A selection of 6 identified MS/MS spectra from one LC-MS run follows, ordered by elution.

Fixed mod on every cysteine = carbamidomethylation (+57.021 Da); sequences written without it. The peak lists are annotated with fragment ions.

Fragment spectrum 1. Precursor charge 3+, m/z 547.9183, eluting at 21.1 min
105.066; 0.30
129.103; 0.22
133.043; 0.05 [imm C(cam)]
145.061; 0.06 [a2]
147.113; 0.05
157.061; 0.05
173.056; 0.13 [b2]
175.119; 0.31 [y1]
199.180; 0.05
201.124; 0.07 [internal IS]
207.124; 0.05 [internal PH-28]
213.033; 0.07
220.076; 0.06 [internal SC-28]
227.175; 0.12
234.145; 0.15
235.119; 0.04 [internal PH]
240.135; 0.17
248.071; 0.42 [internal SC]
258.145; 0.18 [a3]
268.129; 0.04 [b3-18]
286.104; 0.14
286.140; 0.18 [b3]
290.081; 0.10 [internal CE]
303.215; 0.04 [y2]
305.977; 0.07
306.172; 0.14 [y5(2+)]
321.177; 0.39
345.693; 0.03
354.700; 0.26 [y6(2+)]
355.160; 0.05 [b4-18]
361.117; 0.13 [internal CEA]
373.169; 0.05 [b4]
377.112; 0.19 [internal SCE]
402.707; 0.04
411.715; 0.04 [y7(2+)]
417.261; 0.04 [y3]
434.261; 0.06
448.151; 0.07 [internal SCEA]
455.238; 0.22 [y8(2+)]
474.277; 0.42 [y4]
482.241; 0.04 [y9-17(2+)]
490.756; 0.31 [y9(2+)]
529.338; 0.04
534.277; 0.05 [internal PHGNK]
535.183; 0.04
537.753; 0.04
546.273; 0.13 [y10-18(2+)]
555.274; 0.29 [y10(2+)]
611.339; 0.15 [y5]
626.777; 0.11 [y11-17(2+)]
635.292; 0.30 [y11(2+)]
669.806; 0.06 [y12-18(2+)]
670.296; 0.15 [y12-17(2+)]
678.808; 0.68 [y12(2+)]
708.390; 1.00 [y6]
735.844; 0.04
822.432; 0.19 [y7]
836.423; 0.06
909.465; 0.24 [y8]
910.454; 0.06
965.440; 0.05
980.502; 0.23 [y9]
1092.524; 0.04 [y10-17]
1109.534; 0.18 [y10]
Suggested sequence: DGISCEASNPHGNKR
Probability: 0.99
Runners-up: none
Monoisotopic mass: 1640.7325 Da
Neutral mass: 1640.733 Da
Order not shown by the fragments: D1-G2

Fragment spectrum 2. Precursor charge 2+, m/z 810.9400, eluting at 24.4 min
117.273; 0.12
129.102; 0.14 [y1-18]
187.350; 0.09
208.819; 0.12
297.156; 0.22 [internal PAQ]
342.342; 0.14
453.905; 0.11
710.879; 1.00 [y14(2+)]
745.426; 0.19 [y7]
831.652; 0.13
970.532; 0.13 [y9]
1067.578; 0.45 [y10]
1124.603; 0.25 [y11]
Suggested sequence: LSPAQGPPQPQSSAKK
Probability: 0.90
Runners-up: none
Monoisotopic mass: 1619.8631 Da
Neutral mass: 1619.865 Da
Order not shown by the fragments: L1-S2, P3-Q5, P8-Q9, P10-K16

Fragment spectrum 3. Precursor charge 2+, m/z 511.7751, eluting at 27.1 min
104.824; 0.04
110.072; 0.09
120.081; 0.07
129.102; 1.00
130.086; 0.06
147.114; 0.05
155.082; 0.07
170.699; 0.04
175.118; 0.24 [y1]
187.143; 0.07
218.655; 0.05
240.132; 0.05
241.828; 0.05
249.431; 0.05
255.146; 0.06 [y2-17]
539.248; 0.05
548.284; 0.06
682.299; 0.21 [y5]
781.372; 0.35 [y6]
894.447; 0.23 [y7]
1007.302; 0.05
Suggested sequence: KLVSYCPR
Probability: 0.99
Runners-up: none
Monoisotopic mass: 1021.5379 Da
Neutral mass: 1021.536 Da
Order not shown by the fragments: S4-P7

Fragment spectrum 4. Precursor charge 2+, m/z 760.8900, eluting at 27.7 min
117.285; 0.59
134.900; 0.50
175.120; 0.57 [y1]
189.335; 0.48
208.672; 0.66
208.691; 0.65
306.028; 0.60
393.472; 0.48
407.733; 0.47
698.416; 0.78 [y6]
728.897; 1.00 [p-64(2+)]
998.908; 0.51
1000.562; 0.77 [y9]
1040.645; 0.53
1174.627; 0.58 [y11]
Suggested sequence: M[+15.9949]AQSSSKSPELLAR
Probability: 0.90
Runners-up: none
Monoisotopic mass: 1519.7664 Da
Neutral mass: 1519.765 Da
Order not shown by the fragments: M1-Q3, S6-S8, P9-A13

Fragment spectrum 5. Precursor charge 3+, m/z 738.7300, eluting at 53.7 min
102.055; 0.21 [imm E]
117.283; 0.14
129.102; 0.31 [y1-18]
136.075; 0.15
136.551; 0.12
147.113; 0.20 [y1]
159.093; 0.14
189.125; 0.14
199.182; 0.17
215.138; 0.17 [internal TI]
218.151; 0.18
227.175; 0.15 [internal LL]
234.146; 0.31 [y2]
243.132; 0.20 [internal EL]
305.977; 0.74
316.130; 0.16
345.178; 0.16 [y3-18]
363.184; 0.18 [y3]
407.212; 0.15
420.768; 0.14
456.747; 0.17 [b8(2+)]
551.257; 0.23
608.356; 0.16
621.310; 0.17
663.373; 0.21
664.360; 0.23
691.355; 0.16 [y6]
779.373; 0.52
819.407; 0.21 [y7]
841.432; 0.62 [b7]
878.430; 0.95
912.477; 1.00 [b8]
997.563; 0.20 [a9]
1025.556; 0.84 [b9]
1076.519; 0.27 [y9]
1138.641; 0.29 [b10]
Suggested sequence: VVERELDALLEQQNTIESK
Probability: 0.90
Runners-up: none
Monoisotopic mass: 2213.1539 Da
Neutral mass: 2213.168 Da
Order not shown by the fragments: V1-D7, E11-Q12, N14-I16

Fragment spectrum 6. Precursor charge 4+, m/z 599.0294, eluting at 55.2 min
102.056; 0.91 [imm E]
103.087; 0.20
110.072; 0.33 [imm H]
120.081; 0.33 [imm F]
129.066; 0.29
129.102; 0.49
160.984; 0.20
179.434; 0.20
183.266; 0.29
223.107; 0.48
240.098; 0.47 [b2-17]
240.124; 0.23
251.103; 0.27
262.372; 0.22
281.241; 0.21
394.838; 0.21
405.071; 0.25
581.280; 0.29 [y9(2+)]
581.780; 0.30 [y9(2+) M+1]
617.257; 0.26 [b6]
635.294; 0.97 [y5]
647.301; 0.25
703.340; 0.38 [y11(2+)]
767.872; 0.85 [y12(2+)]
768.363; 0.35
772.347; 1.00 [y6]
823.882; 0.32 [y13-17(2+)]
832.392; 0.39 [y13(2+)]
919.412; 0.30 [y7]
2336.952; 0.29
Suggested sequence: QQSGSELEELMNKFHSMNQR
Probability: 0.90
Runners-up: none
Monoisotopic mass: 2392.0900 Da
Neutral mass: 2392.088 Da
Order not shown by the fragments: Q1-E6, L10-M11, N12-K13, S16-R20

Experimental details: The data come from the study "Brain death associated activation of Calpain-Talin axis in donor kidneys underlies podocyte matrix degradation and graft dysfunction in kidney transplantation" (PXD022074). This one is from Homo sapiens. The study asks whether proteolytic degradation of podocyte cytoskeletal proteins in kidneys donated after brain death relates to post-transplant graft dysfunction. Pooled donor kidney biopsies from suboptimal and good outcome groups were separated by SDS-PAGE, and gel lanes were cut into slices for protein topography and migration analysis (PROTOMAP). Each pool was run in two aliquot lanes. Sample conditions: run type: fraction series; material: kidney cortex biopsy, pooled; fraction: gel slice 09. The digestion used trypsin. These spectra were measured on Q Exactive HF.